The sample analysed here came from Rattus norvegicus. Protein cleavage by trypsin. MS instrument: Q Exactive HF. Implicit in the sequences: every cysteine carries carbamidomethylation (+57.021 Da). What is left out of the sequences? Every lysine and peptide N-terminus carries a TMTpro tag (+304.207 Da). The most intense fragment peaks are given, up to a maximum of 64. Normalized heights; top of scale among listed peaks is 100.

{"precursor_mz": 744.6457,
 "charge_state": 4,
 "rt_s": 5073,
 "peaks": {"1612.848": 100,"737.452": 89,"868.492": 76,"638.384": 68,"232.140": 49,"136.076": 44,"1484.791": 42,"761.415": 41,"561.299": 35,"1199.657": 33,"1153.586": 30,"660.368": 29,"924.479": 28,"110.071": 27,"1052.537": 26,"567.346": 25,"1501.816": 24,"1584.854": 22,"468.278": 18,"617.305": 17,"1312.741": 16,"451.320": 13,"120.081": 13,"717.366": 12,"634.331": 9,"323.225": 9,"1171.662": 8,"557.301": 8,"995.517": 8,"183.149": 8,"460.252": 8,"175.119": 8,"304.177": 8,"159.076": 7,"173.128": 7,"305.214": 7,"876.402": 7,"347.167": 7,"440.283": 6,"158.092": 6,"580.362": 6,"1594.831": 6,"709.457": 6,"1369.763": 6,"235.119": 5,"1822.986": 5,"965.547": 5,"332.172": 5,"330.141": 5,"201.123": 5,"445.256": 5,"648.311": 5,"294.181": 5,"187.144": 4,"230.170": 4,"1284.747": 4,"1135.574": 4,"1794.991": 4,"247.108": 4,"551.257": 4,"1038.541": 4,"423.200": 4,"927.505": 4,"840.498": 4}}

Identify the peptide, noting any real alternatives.
YVAVMPPHIGDQPLTGAYTVTLDGR (99%)

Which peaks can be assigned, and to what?
b12 1612.848
b4 737.452
b5 868.492
b3 638.384
y2 232.140
Y immonium 136.076
b11 1484.791
y7 761.415
y5 561.299
b8 1199.657
y11 1153.586
y6 660.368
y8 924.479
H immonium 110.071
y10 1052.537
b2 567.346
a12 1584.854
b1 468.278
int(PPHIGD) 617.305
b9 1312.741
a8 1171.662
y9 995.517
y4 460.252
y1 175.119
int(TG) 159.076
int(TV-CO) 173.128
tag ion 305.214
y3 347.167
a1 440.283
y1-NH3 158.092
b12-H2O 1594.831
a4 709.457
b10 1369.763
int(PH) 235.119
b14 1822.986
b6 965.547
int(PPH) 332.172
y3-NH3 330.141
int(TV) 201.123
int(PPHI) 445.256
int(PHIGDQ) 648.311
a9 1284.747
y11-H2O 1135.574
a14 1794.991
int(HIGD) 423.200
a5 840.498

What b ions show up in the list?
b1, b2, b3, b4, b5, b6, b8, b9, b10, b11, b12 and b14.

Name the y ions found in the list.
y1, y2, y3, y4, y5, y6, y7, y8, y9, y10 and y11.

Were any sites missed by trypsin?
None were missed.